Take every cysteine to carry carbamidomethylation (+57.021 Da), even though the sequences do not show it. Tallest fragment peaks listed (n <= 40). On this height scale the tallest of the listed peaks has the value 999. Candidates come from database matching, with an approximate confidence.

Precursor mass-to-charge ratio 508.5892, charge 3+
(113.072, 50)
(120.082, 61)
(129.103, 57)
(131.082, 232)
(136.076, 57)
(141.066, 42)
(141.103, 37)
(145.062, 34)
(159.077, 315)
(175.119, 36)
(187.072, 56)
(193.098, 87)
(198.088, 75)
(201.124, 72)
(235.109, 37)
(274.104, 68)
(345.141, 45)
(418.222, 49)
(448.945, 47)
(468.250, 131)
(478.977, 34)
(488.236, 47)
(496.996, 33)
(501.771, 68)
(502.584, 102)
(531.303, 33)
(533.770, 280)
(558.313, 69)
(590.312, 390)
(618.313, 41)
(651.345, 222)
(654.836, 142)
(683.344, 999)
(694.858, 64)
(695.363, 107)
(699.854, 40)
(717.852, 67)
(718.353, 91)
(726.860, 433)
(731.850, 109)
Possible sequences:
1) ASGELMTVARWM(+15.99)R, probability 0.98
PTMs: oxidation on M12
Formula: C64H106N20O19S2
Theoretical neutral mass: 1522.7385 Da
Species: Homo sapiens
Stretches of unproven order: T7-M12
Matched peaks: 131.082 is a2, 141.066 is b2-H2O, 145.062 is int SG, 159.077 is b2, 175.119 is y1, 187.072 is int GE, 198.088 is b3-H2O, 201.124 is int TV, 274.104 is int SGE, 345.141 is b4, 468.250 is y7²⁺, 501.771 is y8-CH4SO²⁺, 502.584 is parent-H2O³⁺, 533.770 is y8²⁺, 558.313 is y9-CH4SO²⁺, 590.312 is y9²⁺, 651.345 is y11-CH4SO²⁺, 654.836 is y10²⁺, 683.344 is y11²⁺, 694.858 is y12-CH4SO²⁺, 695.363 is y12-CH4SO²⁺ isotope, 717.852 is y12-H2O²⁺, 718.353 is y5-NH3, 726.860 is y12²⁺

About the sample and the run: In terms of species, the sample is from Homo sapiens. The protein sample was treated with trypsin for digestion. Fragmented by HCD.